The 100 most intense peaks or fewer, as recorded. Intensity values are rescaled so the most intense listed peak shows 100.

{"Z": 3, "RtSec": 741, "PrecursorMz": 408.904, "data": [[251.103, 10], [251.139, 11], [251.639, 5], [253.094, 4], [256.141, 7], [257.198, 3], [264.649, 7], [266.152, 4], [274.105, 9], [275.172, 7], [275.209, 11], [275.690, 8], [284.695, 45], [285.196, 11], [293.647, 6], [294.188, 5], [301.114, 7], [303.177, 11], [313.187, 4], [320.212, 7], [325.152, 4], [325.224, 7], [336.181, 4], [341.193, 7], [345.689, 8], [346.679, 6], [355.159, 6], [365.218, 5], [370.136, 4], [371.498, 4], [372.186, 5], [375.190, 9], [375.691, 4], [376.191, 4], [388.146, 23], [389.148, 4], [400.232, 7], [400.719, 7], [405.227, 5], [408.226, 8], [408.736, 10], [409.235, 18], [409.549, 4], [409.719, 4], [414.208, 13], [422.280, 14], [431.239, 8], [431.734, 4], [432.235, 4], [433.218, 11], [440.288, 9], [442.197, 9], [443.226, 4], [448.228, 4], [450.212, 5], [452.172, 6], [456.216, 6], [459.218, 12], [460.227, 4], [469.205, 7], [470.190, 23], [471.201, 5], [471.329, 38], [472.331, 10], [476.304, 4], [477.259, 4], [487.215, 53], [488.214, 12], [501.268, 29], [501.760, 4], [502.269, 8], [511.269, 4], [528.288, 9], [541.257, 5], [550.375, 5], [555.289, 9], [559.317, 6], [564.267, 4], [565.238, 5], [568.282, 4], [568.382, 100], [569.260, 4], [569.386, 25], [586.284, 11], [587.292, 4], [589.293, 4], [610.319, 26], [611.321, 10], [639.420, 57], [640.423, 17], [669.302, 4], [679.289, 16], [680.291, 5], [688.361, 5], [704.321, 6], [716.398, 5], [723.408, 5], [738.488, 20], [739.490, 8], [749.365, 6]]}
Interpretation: SGENVVAPPVKK (99%)
PTMs: none
Chemical formula: C54H93N15O17
Bonds covered: 7 of 11
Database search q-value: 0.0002
From protein: Uncharacterized protein (MXAN_4553, Q1D3Q2)
Protein positions: 18-29
Organism: Myxococcus xanthus
Precursor neutral mass: 1223.690 Da
Order not shown by the fragments: S1-E3, P9-V10
Explained peaks: y_5 (568.382) | y_6 (639.420) | b_5 (487.215) | y_5²⁺ (284.695) | y_4 (471.329) | y_5 13C (569.386) | b_4 (388.146) | b_5-NH3 (470.190) | y_7 (738.488) | y_6 13C (640.423) | PPVK internal (422.280) | a_5 (459.218) | b_5 13C (488.214) | y_2 (275.209) | b_6 (586.284) | y_5²⁺ 13C (285.196) | y_4 13C (472.331) | b_3 (274.105) | y_7 13C (739.490) | GEN internal (301.114) | b_5-H2O (469.205) | PVK internal (325.224) | y_6²⁺ (320.212) | VAPP internal (365.218) | NVV internal (313.187) | b_6-NH3 (569.260) | b_4 13C (389.148) | APP internal (266.152) | y_9²⁺ (476.304) | b_4-H2O (370.136) | b_6 13C (587.292) | y_2-H2O (257.198)

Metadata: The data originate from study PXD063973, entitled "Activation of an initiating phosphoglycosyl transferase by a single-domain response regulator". The sample was prepared from Myxococcus xanthus DK 1622. Recorded for this sample: strain: DK1622 background; material: cells. Proteins were cut into peptides with trypsin. Acquired on Orbitrap Exploris 480 with HCD.